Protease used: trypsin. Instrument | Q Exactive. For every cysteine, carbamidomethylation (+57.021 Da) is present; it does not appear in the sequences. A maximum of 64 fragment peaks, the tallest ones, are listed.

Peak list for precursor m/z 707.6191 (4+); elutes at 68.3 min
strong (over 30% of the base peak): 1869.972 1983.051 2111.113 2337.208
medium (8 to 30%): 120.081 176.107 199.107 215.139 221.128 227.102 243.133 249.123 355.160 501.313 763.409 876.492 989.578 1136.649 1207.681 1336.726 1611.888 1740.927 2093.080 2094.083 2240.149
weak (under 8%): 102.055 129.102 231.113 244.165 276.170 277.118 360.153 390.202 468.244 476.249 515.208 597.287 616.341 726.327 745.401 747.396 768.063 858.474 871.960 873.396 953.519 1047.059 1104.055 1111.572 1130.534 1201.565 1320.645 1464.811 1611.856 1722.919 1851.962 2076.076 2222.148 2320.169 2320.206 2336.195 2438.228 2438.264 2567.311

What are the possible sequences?
IEFTPEQIEEFKEAFLLFDRTPK
Match probability: 99%
Close rivals: none

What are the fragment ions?
m/z 102.055: immonium E
m/z 120.081: immonium F
m/z 129.102: y1-H2O
m/z 199.107: internal TP
m/z 215.139: a2
m/z 221.128: internal FT-CO
m/z 227.102: internal PE
m/z 231.113: internal FT-H2O
m/z 243.133: b2
m/z 244.165: y2
m/z 249.123: internal FT
m/z 276.170: internal FK
m/z 277.118: internal EF
m/z 355.160: internal PEQ
m/z 390.202: b3
m/z 468.244: internal PEQI
m/z 476.249: internal FKEA
m/z 501.313: y4
m/z 597.287: internal PEQIE
m/z 616.341: y5
m/z 726.327: internal PEQIEE
m/z 745.401: y6-H2O
m/z 747.396: y18 3+
m/z 763.409: y6
m/z 858.474: y7-H2O
m/z 876.492: y7
m/z 989.578: y8
m/z 1047.059: y17-H2O 2+
m/z 1111.572: y18-H2O 2+
m/z 1136.649: y9
m/z 1207.681: y10
m/z 1336.726: y11
m/z 1464.811: y12
m/z 1611.888: y13
m/z 1722.919: y14-H2O
m/z 1740.927: y14
m/z 1851.962: y15-H2O
m/z 1869.972: y15
m/z 1983.051: y16
m/z 2094.083: y17-NH3
m/z 2111.113: y17
m/z 2222.148: y18-H2O
m/z 2240.149: y18
m/z 2320.169: y19-NH3
m/z 2337.208: y19
m/z 2438.264: y20

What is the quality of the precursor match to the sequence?
The calculated m/z is 707.6193, so the error is -0.2 ppm.

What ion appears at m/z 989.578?
m/z 989.578 represents y8, namely the last 8 residues (LLFDRTPK), charge 1+.